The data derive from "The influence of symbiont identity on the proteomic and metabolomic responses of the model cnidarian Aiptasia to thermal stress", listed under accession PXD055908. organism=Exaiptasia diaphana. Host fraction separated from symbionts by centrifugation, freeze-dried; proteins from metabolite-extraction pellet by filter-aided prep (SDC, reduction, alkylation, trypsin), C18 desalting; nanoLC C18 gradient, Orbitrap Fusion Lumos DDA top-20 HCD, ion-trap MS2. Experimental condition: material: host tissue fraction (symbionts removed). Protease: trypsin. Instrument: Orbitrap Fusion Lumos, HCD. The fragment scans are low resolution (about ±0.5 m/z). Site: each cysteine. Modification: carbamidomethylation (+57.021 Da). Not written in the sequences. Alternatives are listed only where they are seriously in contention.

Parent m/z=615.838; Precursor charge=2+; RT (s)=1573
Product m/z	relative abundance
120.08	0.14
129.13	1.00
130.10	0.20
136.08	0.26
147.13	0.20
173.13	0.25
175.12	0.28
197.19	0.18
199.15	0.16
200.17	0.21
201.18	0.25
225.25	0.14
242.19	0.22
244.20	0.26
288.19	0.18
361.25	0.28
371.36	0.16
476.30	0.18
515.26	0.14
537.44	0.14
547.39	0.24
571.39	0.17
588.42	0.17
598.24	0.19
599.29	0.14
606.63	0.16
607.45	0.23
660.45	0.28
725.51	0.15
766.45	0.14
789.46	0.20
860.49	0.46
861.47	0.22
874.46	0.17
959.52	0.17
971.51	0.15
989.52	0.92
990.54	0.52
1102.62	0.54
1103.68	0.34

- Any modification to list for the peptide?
  Negative.

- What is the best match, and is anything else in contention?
  KLEAELADVSR (very strong, 99%)

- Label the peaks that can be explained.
  y1 (175.12), b2-17 (225.25), b2 (242.19), y2-18 (244.20), y3 (361.25), b3 (371.36), y4 (476.30), y5 (547.39), b5 (571.39), y6 (660.45), y7 (789.46), y8 (860.49), y8 isotope (861.47), y9-18 (971.51), y9 (989.52), y9 isotope (990.54), y10 (1102.62), y10 isotope (1103.68)

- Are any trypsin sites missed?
  It contains 1, located after K1.

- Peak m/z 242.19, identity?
  Peak m/z 242.19 -> b2: the first 2 residues (KL), charge 1+.

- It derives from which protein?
  Uncharacterized protein (A0A913XA20), residues 1055 to 1065.